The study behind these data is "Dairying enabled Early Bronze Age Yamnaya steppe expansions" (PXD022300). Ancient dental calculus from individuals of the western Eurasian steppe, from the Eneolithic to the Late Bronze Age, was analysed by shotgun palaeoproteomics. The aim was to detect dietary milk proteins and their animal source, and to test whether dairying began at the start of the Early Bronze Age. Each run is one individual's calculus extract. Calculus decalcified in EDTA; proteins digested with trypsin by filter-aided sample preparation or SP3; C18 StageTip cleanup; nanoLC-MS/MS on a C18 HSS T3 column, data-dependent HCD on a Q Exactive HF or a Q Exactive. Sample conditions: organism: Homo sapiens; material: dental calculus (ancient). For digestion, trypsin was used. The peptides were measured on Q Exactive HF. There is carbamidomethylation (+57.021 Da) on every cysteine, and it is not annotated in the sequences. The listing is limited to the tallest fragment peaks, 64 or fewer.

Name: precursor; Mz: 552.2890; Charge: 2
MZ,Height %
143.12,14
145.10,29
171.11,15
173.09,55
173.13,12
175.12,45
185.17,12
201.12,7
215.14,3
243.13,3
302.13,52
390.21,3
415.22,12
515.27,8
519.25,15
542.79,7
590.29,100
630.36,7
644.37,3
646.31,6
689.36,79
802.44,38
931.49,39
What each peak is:
mz,ion
175.12,y1 +R
390.21,y3 +QS
519.25,y4 +E
590.29,y5 +A
689.36,y6 +V
802.44,y7 +L
931.49,y8 +E
173.09,b2 +TA
302.13,b3 +E
415.22,b4 +L
145.10,a2
143.12,internal VA-CO
171.11,internal VA
215.14,internal EL-CO
243.13,internal EL
Potential peptides:
* TAELVAEQSR (very high, 99%)
Chemical formula: C45H78N14O18
Cleavages seen: 7 of 9